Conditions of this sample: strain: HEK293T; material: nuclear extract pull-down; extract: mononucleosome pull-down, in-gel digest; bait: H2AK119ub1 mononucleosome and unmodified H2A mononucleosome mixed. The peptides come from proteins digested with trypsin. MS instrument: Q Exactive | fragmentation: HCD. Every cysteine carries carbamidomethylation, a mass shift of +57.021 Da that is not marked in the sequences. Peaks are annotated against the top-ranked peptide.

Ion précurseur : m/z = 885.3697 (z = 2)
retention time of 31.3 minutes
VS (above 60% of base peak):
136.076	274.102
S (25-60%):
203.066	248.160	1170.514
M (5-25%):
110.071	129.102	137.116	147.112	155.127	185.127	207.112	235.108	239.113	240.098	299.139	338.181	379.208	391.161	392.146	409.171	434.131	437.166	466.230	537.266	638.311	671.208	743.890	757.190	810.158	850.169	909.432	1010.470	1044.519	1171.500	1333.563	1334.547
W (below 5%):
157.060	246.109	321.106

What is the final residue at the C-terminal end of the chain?
Lysine, written K.

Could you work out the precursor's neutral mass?
First m/z − 1.00728, then × 2: 1768.725 Da.

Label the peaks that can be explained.
y_1 +K: 147.112
y_2 +T: 248.160
y_3 +W(+31.99): 466.230
y_4 +A: 537.266
y_5 +T: 638.311
y_8 +GDV: 909.432
y_9 +T: 1010.470
y_10 +C: 1170.514
y_11 +Y: 1333.563
b_2 +SD: 203.066
b_3 +A: 274.102
b_4 +Y: 437.166
y_1-H2O: 129.102
a_3: 246.109
a_4: 409.171
AY-CO internal: 207.112
AY internal: 235.108
TAW(+31.99) internal: 391.161
CTGD internal: 434.131
imm(Y): 136.076

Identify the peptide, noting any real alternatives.
SDAYYCTGDVTAW(+31.99)TK
Match confidence: strong, 90%

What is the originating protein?
Poly [ADP-ribose] polymerase 1 (PARP1, P09874), residues 306 to 320.

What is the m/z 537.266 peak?
The signal at m/z 537.266 is annotated y_4: the last 4 residues (AWTK), charge 1+.